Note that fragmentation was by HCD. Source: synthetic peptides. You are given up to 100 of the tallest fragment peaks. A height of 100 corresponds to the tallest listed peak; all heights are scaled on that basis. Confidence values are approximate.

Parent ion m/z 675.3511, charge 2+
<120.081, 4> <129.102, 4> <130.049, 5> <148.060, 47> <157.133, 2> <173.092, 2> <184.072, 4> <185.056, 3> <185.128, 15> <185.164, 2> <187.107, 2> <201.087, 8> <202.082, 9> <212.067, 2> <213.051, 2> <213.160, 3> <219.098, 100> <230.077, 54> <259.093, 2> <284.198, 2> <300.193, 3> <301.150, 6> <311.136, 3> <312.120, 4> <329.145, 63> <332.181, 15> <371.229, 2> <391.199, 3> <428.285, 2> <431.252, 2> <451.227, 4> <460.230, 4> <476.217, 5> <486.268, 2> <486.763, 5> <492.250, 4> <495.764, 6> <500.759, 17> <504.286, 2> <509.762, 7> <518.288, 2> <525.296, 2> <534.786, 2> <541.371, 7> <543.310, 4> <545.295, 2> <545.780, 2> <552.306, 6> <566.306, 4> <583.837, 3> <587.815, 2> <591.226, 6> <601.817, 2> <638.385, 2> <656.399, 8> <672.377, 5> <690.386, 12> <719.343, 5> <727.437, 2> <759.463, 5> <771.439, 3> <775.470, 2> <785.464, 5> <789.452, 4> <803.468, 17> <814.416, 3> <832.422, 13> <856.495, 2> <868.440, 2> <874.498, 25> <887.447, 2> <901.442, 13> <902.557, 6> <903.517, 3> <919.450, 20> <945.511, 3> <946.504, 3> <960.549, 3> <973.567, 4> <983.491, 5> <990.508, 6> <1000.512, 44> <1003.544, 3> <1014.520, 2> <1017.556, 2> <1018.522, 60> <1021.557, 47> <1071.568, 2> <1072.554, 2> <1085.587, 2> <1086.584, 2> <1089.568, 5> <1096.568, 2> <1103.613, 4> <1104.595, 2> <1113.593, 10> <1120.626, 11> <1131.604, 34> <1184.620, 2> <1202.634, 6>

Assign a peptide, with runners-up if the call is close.
1) NDVFDKLSVIAE: 0.99

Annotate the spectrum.
148.060 -> y1 +E; 219.098 -> y2 +A; 332.181 -> y3 +I; 431.252 -> y4 +V; 518.288 -> y5 +S; 759.463 -> y7 +KL; 874.498 -> y8 +D; 1021.557 -> y9 +F; 1120.626 -> y10 +V; 230.077 -> b2 +ND; 329.145 -> b3 +V; 476.217 -> b4 +F; 719.343 -> b6 +DK; 832.422 -> b7 +L; 919.450 -> b8 +S; 460.230 -> b8^2; 1018.522 -> b9 +V; 509.762 -> b9^2; 1131.604 -> b10 +I; 566.306 -> b10^2; 1202.634 -> b11 +A; 601.817 -> b11^2; 130.049 -> y1-18; 201.087 -> y2-18; 371.229 -> y7-18^2; 1003.544 -> y9-18; 552.306 -> y10-17^2; 212.067 -> b2-18; 213.051 -> b2-17; 311.136 -> b3-18; 312.120 -> b3-17; 814.416 -> b7-18; 901.442 -> b8-18; 451.227 -> b8-18^2; 1000.512 -> b9-18; 500.759 -> b9-18^2; 1113.593 -> b10-18; 1184.620 -> b11-18; 202.082 -> a2; 301.150 -> a3; 1103.613 -> a10; 157.133 -> internal IA-28; 185.128 -> internal IA; 185.164 -> internal VI-28; 187.107 -> internal SV; 213.160 -> internal VI; 284.198 -> internal VIA; 300.193 -> internal LSV; 391.199 -> internal FDK; 428.285 -> internal KLSV; 120.081 -> Imm-F

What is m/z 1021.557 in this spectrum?
That's y9 at m/z 1021.557, in other words the last 9 residues (FDKLSVIAE), charge 1+.

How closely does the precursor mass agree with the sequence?
The error is +0.1 ppm, given a calculated m/z of 675.3510.

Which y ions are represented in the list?
y1, y2, y3, y4, y5, y7, y8, y9 and y10.